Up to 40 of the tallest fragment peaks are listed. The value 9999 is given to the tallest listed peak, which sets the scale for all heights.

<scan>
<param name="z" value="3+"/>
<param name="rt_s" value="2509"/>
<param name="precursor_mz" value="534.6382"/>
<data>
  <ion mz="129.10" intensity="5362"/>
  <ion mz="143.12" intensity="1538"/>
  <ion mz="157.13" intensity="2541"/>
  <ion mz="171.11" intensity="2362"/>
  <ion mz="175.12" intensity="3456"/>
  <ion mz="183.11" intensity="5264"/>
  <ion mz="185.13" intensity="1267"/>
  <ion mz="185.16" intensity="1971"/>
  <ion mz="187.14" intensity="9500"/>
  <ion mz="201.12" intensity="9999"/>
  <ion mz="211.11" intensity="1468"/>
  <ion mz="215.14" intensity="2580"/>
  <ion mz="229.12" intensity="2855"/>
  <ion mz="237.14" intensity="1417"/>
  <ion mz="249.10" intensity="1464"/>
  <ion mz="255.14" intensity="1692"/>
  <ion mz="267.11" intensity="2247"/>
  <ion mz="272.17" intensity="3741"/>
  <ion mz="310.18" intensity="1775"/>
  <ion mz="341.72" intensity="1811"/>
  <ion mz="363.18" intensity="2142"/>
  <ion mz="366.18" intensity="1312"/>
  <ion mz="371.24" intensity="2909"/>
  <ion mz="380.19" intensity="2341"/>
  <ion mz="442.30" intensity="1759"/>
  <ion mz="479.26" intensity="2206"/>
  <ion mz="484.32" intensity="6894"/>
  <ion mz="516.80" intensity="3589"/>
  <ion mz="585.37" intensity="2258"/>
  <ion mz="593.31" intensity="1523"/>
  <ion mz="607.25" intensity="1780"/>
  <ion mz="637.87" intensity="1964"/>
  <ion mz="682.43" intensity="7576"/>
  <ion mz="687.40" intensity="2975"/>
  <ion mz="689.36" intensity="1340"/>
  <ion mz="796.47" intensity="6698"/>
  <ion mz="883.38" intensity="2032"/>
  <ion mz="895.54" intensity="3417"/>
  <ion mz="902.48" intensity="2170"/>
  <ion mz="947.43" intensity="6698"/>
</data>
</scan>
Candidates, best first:
  EVVLEHVNPTLVPR, 0.99
Elemental formula: C72H120N20O21
Calculated mass: 1600.8937 Da
Precursor error: -0.6 ppm
Cleavages seen: 11 of 13
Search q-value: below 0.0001
Fragment assignments:
201.12  a2
187.14  int TL-28
682.43  y6
484.32  y4
796.47  y7
272.17  y2
516.80  y9^2
175.12  y1
895.54  y8
687.40  y12^2
371.24  y3
229.12  b2
215.14  int TL
380.19  int LEH
585.37  y5
267.11  int EH
479.26  int VLEH
902.48  b8-18
637.87  y11^2
341.72  y6^2
310.18  b3-18
255.14  y2-17
211.11  b2-18
249.10  int EH-18
237.14  int HV
689.36  b6-18
366.18  int EHV

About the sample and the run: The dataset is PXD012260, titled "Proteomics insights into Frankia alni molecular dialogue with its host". The specimen is from Frankia alni ACN14a. Sample details: strain: ACN14a. Enzyme used for proteolysis: trypsin. What were the spectra measured on? Q Exactive.